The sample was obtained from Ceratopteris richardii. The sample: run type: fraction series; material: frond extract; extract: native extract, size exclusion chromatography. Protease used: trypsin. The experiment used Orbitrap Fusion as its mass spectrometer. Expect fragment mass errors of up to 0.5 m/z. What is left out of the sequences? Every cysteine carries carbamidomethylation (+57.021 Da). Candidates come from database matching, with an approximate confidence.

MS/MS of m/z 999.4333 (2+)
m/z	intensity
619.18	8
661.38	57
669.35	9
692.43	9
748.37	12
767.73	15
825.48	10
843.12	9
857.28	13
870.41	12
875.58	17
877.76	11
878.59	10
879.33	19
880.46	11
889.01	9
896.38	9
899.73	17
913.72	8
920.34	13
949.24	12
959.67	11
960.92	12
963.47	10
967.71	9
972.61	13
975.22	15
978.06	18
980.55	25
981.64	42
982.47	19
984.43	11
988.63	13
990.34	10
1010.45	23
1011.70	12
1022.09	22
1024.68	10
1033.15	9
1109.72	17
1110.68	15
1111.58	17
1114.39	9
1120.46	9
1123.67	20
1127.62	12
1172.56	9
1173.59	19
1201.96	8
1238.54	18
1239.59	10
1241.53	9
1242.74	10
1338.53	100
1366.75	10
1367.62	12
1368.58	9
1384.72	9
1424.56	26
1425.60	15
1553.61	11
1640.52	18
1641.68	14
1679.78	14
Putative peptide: PFISEGEDLMMENADSGR
Assignment confidence: 99%
Monoisotopic mass: 1996.8506 Da
Error: +0.7 ppm
Share of listed intensity explained: 29%
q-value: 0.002
From protein: Uncharacterized protein (KP509_21G006000, A0A8T2S7F3)
Protein's organism: Ceratopteris richardii
Ion assignments: 619.18 is y6, 748.37 is y7, 857.28 is b8-H2O, 875.58 is b8, 879.33 is y8, 880.46 is y8 M+1, 988.63 is b9, 990.34 is parent-H2O++, 1010.45 is y9, 1123.67 is y10, 1238.54 is y11, 1239.59 is y11 M+1, 1367.62 is y12, 1368.58 is y12 M+1, 1424.56 is y13, 1425.60 is y13 M+1, 1553.61 is y14, 1640.52 is y15, 1641.68 is y15 M+1, 1679.78 is b15